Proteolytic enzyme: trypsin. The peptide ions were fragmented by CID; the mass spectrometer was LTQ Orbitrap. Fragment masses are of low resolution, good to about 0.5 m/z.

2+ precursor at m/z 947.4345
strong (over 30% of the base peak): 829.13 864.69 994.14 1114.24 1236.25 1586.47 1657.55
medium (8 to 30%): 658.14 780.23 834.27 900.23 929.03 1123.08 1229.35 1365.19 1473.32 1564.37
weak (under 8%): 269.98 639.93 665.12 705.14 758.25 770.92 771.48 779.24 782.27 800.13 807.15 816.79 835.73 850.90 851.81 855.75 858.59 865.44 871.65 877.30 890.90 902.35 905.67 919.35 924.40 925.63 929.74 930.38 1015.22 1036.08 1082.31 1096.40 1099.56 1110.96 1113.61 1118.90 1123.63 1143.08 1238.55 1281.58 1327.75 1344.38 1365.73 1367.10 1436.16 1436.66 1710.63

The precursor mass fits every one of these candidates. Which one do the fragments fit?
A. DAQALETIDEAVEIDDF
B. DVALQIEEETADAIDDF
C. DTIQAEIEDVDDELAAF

Answer: C
Totals of matched b and y ions: 0 for A, 2 for B and 18 for C.

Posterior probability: 0.99
Peaks accounted for: 639.93: b6-18 | 658.14: b6 | 665.12: y6 | 770.92: b7 | 780.23: y7 | 900.23: b8 | 994.14: y9 | 1015.22: b9 | 1096.40: b10-18 | 1114.24: b10 | 1123.08: y10 | 1229.35: b11 | 1236.25: y11 | 1344.38: b12 | 1365.19: y12 | 1473.32: b13 | 1564.37: y14 | 1586.47: b14 | 1657.55: b15 | 1710.63: b16-18